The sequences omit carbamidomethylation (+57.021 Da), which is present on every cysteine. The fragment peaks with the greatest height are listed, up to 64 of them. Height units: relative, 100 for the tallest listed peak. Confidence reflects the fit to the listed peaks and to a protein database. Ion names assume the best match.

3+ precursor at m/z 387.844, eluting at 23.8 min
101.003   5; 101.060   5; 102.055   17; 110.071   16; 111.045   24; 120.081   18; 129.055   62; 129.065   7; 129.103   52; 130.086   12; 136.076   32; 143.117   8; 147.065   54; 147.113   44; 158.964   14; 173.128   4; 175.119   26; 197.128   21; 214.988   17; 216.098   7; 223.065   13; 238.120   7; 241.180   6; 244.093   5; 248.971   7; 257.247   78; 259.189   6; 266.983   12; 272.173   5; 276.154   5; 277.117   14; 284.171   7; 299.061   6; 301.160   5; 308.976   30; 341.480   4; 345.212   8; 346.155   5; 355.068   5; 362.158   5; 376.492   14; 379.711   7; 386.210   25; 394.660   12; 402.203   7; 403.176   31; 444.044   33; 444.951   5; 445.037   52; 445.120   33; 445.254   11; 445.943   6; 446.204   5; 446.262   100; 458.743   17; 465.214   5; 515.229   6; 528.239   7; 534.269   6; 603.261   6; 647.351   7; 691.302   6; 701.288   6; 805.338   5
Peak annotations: 147.113 = y1 +K, 284.171 = y2 +H, 528.239 = y4 +ED, 691.302 = y5 +Y, 346.155 = y5^2, 805.338 = y6 +N, 403.176 = y6^2, 244.093 = b2 +NE, 129.103 = y1-H2O, 130.086 = y1-NH3, 394.660 = y6-NH3^2, 515.229 = y8-H2O^2, 216.098 = a2, 102.055 = imm. E, 110.071 = imm. H, 136.076 = imm. Y
Likeliest peptide: NEINYEDHK
Confidence in the match: 99%
Chemical formula: C49H72N14O19
Calculated monoisotopic mass: 1160.5098 Da
Matched intensity: 24%
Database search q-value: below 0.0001
Protein match: Complement factor B (CFB, P00751)
Specificity: one end was not made by the enzyme

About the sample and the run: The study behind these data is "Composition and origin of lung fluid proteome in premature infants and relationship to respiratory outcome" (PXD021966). Sample origin: Homo sapiens. Conditions of this sample: material: tracheal aspirate; clinical group: intubated premature infant with lung injury. Enzyme: trypsin. Instrument: Q Exactive; fragmentation: HCD.